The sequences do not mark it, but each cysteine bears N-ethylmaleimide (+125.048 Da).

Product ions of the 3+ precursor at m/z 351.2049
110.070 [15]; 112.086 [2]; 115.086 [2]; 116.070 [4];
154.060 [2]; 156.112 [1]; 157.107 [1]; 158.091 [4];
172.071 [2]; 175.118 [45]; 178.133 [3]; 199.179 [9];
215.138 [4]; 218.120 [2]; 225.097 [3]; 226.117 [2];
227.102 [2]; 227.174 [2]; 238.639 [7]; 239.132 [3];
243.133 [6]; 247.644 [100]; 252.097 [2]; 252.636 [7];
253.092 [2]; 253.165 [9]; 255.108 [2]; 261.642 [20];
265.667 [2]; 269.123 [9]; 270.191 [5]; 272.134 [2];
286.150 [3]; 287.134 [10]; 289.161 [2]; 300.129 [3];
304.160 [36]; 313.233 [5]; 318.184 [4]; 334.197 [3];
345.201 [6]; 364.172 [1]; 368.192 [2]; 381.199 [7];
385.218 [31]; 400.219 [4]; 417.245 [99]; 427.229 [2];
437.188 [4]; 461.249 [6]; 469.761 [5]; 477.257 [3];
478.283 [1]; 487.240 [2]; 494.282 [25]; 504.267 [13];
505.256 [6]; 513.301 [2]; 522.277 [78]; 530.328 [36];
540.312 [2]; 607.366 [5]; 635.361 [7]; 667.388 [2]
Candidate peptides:
- IRDHLIER | 99%
Mods: none | Precursor mass error: -0.5 ppm | Bond coverage: 7 of 7 | Observed mass: 1050.593 Da | Residues whose order the peaks leave open: none
Fragment assignments: 175.118 y(1); 304.160 y(2); 417.245 y(3); 530.328 y(4); 265.667 y(4) 2+; 667.388 y(5); 334.197 y(5) 2+; 469.761 y(7) 2+; 270.191 b(2); 385.218 b(3); 522.277 b(4); 261.642 b(4) 2+; 635.361 b(5); 318.184 b(5) 2+; 157.107 y(1)-H2O; 158.091 y(1)-NH3; 286.150 y(2)-H2O; 287.134 y(2)-NH3; 400.219 y(3)-NH3; 513.301 y(4)-NH3; 461.249 y(7)-NH3 2+; 253.165 b(2)-NH3; 368.192 b(3)-NH3; 504.267 b(4)-H2O; 252.636 b(4)-H2O 2+; 494.282 a(4); 607.366 a(5); 345.201 precursor-H2O 3+; 199.179 int(LI-CO); 215.138 int(IE-CO); 225.097 int(DH-CO); 227.174 int(LI); 243.133 int(IE); 253.092 int(DH); 272.134 int(RD); 110.070 imm. H; 112.086 imm. R-NH3

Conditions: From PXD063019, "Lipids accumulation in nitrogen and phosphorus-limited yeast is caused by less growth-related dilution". Species listed for the study: Yarrowia lipolytica and Rhodotorula toruloides. Recorded for this sample: strain: IFO0880; material: cells; method: label-free data-dependent acquisition, Orbitrap Fusion Lumos. For digestion, trypsin was used. Dissociation method: HCD.